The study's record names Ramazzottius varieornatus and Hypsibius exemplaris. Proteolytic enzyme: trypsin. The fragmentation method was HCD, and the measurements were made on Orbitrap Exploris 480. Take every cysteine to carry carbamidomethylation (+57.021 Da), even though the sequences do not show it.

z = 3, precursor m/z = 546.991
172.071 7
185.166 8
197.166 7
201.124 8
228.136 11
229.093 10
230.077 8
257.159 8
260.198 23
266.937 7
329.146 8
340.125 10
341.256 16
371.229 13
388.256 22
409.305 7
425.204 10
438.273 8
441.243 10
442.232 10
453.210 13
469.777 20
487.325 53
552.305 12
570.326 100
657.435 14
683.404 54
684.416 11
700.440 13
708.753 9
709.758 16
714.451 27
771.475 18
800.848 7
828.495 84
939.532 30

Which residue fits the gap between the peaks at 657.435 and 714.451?
The separation is 57.016, consistent with glycine (G) at residue mass 57.021.

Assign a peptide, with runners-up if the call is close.
- KLVNDIQGGGGIVQLK [99%]

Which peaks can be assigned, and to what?
172.07,int. GGG
228.14,int. VQ
229.09,int. GGGG
230.08,int. ND
260.20,y2
329.15,int. VND
341.26,b3
371.23,y3-NH3
388.26,y3
438.27,b4-NH3
442.23,int. LVND
487.33,y4
570.33,b5
657.44,y6
683.40,b6
714.45,y7
771.48,y8
828.50,y9
939.53,y10-NH3